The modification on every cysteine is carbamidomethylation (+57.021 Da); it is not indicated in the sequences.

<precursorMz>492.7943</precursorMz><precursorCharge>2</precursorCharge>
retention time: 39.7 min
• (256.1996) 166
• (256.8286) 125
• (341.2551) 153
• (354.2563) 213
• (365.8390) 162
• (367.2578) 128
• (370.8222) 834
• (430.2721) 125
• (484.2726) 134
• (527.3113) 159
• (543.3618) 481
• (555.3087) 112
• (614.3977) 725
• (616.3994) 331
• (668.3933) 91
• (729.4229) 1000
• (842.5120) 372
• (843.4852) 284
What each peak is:
* 430.2721 = y4
* 543.3618 = y5
* 614.3977 = y6
* 729.4229 = y7
* 842.5120 = y8
* 555.3087 = b6
* 668.3933 = b7
* 484.2726 = precursor-NH3^2+
Assignment: AALDALLAAR
Certainty: 99%
Could also be: none
Modified residues: none; Theoretical neutral mass: 983.5764 Da; Mass error: -2.4 ppm; Intensity explained: 54%; Backbone bonds with an ion: 6 of 9; Source protein: Adenosylmethionine-8-amino-7-oxononanoate aminotransferase (bioA, A0A0H3C742)

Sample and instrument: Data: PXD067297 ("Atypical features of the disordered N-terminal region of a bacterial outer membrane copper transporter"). Organism(s): Caulobacter vibrioides NA1000. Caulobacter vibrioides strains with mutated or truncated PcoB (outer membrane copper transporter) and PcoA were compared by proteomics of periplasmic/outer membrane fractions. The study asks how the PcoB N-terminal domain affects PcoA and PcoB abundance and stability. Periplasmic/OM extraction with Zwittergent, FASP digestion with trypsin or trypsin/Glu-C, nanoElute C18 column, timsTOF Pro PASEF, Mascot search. Sample conditions: strain: NA1000; medium: PYE. The proteins were cleaved with trypsin. Measured on timsTOF Pro.